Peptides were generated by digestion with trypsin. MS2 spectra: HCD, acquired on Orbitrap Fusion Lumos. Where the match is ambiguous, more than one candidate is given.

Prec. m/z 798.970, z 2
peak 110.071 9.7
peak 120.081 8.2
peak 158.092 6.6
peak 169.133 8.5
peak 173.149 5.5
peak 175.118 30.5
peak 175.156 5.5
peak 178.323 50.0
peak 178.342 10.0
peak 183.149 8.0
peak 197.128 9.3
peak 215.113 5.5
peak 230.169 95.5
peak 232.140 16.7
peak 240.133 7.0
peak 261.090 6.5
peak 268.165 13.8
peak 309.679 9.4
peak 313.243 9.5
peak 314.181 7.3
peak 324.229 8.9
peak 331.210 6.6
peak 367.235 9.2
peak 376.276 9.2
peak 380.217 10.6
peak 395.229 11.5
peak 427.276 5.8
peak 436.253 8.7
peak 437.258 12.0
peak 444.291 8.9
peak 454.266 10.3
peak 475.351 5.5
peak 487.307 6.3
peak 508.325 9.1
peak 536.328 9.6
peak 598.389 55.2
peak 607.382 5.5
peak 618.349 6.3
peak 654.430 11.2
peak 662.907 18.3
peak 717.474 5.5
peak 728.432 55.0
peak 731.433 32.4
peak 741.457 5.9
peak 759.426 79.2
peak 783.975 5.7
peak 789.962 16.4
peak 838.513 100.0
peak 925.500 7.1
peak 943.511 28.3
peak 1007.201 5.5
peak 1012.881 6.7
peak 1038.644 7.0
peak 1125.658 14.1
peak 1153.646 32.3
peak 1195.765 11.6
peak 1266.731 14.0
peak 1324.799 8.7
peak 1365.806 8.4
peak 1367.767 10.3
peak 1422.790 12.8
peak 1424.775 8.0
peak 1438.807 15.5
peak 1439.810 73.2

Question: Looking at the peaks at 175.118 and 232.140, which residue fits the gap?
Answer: Delta = 57.022; match: glycine (G) (residue mass 57.021).

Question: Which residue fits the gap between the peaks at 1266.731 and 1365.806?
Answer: The separation is 99.075, consistent with valine (V) at residue mass 99.068.

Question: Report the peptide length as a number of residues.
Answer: The peptide is 12 residues long.

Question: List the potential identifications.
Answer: (+42.01)-VMEK(+229.16)PSPLLVGR - 99%

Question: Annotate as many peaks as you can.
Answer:
  838.513 y8
  230.169 whole tag
  759.426 b4
  598.389 y9^2
  728.432 y11^2
  731.433 a4
  1153.646 b8
  175.118 y1
  943.511 b6
  662.907 y10^2
  232.140 y2
  789.962 parent-H2O^2
  1438.807 y11-NH3
  1125.658 a8
  1266.731 b9
  1195.765 y9
  395.229 int. PSPL
  654.430 y6
  324.229 int. PLL
  444.291 y4
  1324.799 y10
  1365.806 b10
  314.181 y3-NH3
  925.500 b6-H2O
  331.210 y3
  158.092 y1-NH3
  261.090 int. ME
  618.349 int. MEK(+229.16)
  487.307 int. EK(+229.16)
  741.457 y7
  215.113 y2-NH3
  607.382 int. PSPLLV

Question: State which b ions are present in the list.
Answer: b4, b6, b8, b9 and b10.

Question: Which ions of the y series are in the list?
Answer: y1, y2, y3, y4, y6, y7, y8, y9, y10 and y11.